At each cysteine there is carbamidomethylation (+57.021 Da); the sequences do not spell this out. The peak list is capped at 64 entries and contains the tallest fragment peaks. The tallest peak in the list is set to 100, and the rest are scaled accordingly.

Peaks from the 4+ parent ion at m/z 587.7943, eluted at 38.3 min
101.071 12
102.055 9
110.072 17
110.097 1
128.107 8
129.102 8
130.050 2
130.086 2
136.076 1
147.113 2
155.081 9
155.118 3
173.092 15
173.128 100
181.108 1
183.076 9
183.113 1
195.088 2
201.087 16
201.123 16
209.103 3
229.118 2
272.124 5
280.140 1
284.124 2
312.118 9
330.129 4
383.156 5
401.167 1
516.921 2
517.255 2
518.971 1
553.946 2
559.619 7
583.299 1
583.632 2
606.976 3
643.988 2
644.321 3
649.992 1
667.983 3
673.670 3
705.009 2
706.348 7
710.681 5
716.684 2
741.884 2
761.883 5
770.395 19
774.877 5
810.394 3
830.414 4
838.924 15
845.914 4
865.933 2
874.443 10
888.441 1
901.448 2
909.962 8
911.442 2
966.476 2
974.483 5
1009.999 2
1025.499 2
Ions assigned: 147.113: y1 +K, 888.441: y6, 1025.499: y7 +H, 741.884: y11++, 770.395: y12++ +G, 838.924: y13++ +H, 559.619: y13+++, 874.443: y14++ +A, 583.299: y14+++, 909.962: y15++ +A, 606.976: y15+++, 974.483: y16++ +E, 649.992: y16+++, 1009.999: y17++ +A, 673.670: y17+++, 716.684: y18+++ +E, 201.123: b2 +TV, 129.102: y1-H2O, 130.086: y1-NH3, 761.883: y12-NH3++, 830.414: y13-NH3++, 865.933: y14-NH3++, 901.448: y15-NH3++, 183.113: b2-H2O, 173.128: a2, 173.092: int(EA-CO), 181.108: int(AH-CO), 183.076: int(EA-H2O), 195.088: int(HG), 201.087: int(EA), 209.103: int(AH), 229.118: int(VE), 272.124: int(AEA), 280.140: int(AAH), 312.118: int(EAE-H2O), 330.129: int(EAE), 401.167: int(EAEA), 101.071: imm(Q), 102.055: imm(E), 110.072: imm(H), 136.076: imm(Y), 583.632: y14+++ isotope
Shortlist:
1) TVEAEAAHGTVTRHYRMYQK - high
Calculated mass: 2347.1491 Da; Precursor mass error: -0.4 ppm; Explained intensity: 82%; Bonds covered: 11 of 19; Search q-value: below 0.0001; Taxon: Mus musculus; Neutral mass: 2347.148 Da; Residues whose order the peaks leave open: T1-V2, T10-R13, Y15-Q19

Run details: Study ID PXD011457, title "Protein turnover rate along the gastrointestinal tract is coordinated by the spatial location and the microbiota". Source organism: Mus musculus. Recorded for this sample: fraction: SAX fraction pH 11. Enzyme used for proteolysis: trypsin. Fragmentation was carried out by HCD.